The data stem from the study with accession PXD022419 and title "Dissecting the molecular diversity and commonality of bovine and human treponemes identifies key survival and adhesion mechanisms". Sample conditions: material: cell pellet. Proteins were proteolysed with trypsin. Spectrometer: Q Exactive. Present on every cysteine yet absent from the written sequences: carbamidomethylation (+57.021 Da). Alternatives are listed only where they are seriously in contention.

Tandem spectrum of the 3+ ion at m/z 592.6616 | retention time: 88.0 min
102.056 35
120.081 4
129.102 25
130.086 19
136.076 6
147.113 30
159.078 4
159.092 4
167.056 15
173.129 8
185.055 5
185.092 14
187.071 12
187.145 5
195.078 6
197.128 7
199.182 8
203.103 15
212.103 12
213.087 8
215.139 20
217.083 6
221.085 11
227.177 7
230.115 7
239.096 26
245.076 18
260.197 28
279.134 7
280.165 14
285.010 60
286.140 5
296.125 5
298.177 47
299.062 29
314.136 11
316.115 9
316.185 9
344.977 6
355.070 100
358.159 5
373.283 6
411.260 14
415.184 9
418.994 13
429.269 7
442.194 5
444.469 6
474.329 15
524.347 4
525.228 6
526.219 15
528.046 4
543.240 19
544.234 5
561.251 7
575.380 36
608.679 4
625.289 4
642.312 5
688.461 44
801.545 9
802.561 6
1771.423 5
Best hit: QTTETVADEILTTILK
Estimated confidence: 0.99
Could also be: none
Mods: none
Monoisotopic mass: 1774.9564 Da
Error: +3.7 ppm
Backbone bonds with an ion: 9 of 15
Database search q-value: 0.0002
Measured neutral mass: 1774.963 Da
Ion assignments: 102.056 E immonium, 129.102 y1-H2O, 130.086 y1-NH3, 147.113 y1, 187.145 y3 2+, 212.103 b2-H2O, 213.087 b2-NH3, 230.115 b2, 260.197 y2, 286.140 int. VAD, 298.177 int. LTT-H2O, 314.136 b3-NH3, 316.115 int. ADE, 316.185 int. LTT, 358.159 int. DEI, 373.283 y3, 415.184 int. VADE, 429.269 int. ILTT, 442.194 b4-H2O, 474.329 y4, 543.240 b5-H2O, 561.251 b5, 575.380 y5, 642.312 b6-H2O, 688.461 y6, 801.545 y7